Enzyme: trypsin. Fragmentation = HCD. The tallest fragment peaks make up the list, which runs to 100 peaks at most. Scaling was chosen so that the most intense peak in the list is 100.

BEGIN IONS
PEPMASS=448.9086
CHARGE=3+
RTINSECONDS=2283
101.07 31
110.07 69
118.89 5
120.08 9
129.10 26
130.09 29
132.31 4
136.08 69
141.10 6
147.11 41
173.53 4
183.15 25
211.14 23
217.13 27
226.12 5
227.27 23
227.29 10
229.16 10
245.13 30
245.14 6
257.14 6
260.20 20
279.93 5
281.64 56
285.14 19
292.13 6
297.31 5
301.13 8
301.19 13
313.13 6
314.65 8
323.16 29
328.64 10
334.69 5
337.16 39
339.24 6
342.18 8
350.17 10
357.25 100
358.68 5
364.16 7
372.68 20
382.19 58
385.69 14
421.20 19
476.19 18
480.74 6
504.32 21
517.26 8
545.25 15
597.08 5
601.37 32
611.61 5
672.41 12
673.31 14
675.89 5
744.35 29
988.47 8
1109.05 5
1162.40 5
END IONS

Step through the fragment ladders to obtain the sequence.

Precursor: m/z 448.9086; charge: 3+; neutral mass: 1343.704 Da.

With water plus a proton (19.018) as the starting point, the y ladder from the C-terminus reads:
y1 147.11: +128.09 = K
y2 260.20: +113.09 = L/I
y3 357.25: +97.05 = P
y4 504.32: +147.07 = F
y5 601.37: +97.05 = P
y6 672.41: +71.04 = A
End of the y ladder to MH+: 672.30 = residues not identified by this step

b ions, from the N-terminus, starting at a proton (1.007):
b2 245.13: +244.12 = a gap that may be F + P, or L/I + M (this step gives no order)
b3 382.19: +137.06 = H
b4 545.25: +163.06 = Y
b5 673.31: +128.06 = Q
b6 744.35: +71.04 = A
b8 988.47: +244.12 = a gap that may be F + P, or L/I + M (this step gives no order)
The whole peptide (MH+ - H2O) lies 338.23 above the last b ion, matching residues not identified by this step

That gives <gap 244.12>HYQAPFPLK; these steps do not settle the rest. Each L may be isoleucine.

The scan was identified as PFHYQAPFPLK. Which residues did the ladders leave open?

244.12 Da is PF, whose residues add up to 244.121.
Calculated mass 1343.703 Da; observed 1343.704 Da.

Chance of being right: 99%
Assigned peaks: y3 at 357.25, immonium Y at 136.08, immonium H at 110.07, b3 at 382.19, y1 at 147.11, b5++ at 337.16, y5 at 601.37, immonium Q at 101.07, b2 at 245.13, b6 at 744.35, y1-NH3 at 130.09, a2 at 217.13, y1-H2O at 129.10, int(PL-CO) at 183.15, int(PL) at 211.14, y4 at 504.32, y2 at 260.20, b6++ at 372.68, int(FH) at 285.14, b7++ at 421.20, b4 at 545.25, b5 at 673.31, y5++ at 301.19, y6 at 672.41, b5-NH3++ at 328.64, immonium F at 120.08, int(HY) at 301.13, int(PFP) at 342.18, b8 at 988.47, a4 at 517.26, b6-NH3++ at 364.16, int(FH-CO) at 257.14, y3-H2O at 339.24, int(YQ) at 292.13